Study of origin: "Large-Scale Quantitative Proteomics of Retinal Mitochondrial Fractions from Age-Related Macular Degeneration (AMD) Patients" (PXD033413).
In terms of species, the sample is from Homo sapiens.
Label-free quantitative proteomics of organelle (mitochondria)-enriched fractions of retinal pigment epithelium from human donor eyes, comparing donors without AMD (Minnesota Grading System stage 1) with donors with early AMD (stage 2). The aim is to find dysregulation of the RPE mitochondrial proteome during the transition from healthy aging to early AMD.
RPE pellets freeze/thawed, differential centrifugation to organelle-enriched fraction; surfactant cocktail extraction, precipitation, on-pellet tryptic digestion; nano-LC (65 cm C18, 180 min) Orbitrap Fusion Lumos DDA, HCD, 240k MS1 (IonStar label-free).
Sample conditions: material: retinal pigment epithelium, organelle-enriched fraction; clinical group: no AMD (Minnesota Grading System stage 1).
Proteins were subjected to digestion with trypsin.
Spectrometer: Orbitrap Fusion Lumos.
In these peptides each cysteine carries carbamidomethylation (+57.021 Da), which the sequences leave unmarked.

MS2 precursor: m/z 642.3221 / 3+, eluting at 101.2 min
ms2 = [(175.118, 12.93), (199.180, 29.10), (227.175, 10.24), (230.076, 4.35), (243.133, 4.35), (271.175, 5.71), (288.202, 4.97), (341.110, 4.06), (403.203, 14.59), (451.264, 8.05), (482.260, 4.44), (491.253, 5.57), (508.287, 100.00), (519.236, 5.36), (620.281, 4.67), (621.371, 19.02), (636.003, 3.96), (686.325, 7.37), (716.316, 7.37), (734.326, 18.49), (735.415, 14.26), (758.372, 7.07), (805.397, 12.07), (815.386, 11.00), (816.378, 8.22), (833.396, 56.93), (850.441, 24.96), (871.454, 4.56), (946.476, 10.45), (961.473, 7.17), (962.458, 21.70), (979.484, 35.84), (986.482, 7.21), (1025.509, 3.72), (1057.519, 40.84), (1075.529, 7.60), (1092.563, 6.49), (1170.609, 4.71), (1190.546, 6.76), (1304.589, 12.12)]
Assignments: y1 at 175.118 | y2 at 288.202 | y3 at 451.264 | y4 at 508.287 | y5 at 621.371 | y6 at 735.415 | y7 at 850.441 | y8 at 979.484 | y9 at 1092.563 | b4 at 519.236 | b5 at 620.281 | b6 at 734.326 | b7 at 833.396 | b8 at 946.476 | b9 at 1075.529 | b10 at 1190.546 | b11 at 1304.589 | y2-NH3 at 271.175 | y8-H2O at 961.473 | y8-NH3 at 962.458 | b6-H2O at 716.316 | b7-H2O at 815.386 | a7 at 805.397 | DN internal at 230.076 | LE internal at 243.133
Match: FSFHTNVLEDNIGYLR
Reliability: very high
Alternatives: none found
Chemical formula: C88H129N23O26
Calculated monoisotopic mass: 1923.9479 Da
Share of listed intensity explained: 73%
Protein match: Retinol-binding protein 3 (RBP3, P10745)
Protein positions: 1031-1046
Organism: Homo sapiens
Another precursor seems to contribute: IIADIFEYTAK, 2+, precursor 642.35. Ions: b2 at 227.175 | y4 at 482.260 | y6 at 758.372 | y7 at 871.454 | y8 at 986.482 | y9 at 1057.519 | y10 at 1170.609